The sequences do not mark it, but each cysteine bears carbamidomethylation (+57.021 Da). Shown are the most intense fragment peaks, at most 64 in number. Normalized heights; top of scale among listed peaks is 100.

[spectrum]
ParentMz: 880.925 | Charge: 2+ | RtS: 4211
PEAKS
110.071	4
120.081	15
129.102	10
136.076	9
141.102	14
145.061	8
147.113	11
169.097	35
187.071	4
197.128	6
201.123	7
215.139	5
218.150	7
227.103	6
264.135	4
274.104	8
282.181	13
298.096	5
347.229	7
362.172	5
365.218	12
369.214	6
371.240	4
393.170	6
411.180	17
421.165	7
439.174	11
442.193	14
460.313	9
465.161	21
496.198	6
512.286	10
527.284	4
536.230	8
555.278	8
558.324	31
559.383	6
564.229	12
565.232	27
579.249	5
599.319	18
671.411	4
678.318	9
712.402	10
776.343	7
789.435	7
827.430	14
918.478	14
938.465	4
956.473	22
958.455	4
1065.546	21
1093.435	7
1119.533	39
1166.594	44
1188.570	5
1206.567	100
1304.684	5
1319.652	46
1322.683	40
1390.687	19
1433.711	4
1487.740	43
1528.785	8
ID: SGEPALSYEDISFFAK - 0.99
Modifications: none | Matched intensity: 57% | Bonds covered: 14 of 15 | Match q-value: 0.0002 | Measured neutral mass: 1759.835 Da | Residues whose order the peaks leave open: S1-G2
Ion assignments:
ion	m/z
y10	1206.567
y11	1319.652
y13	1487.740
y9	1119.533
int. PA	169.097
y8	956.473
y12	1390.687
y5	599.319
imm. F	120.081
int. PA-CO	141.102
y7	827.430
b5	442.193
int. PAL	282.181
y3	365.218
y1	147.113
y1-H2O	129.102
y6	712.402
y4	512.286
imm. Y	136.076
b6	555.278
b2	145.061
b3	274.104
y2-NH3	201.123
y2	218.150
int. PALS	369.214
int. EP	227.103
y8-H2O	938.465
a6	527.284
int. GE	187.071

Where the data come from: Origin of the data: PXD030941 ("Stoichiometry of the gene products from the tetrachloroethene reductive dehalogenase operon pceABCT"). Proteins were digested with trypsin. For these measurements the instrument was Orbitrap Exploris 480.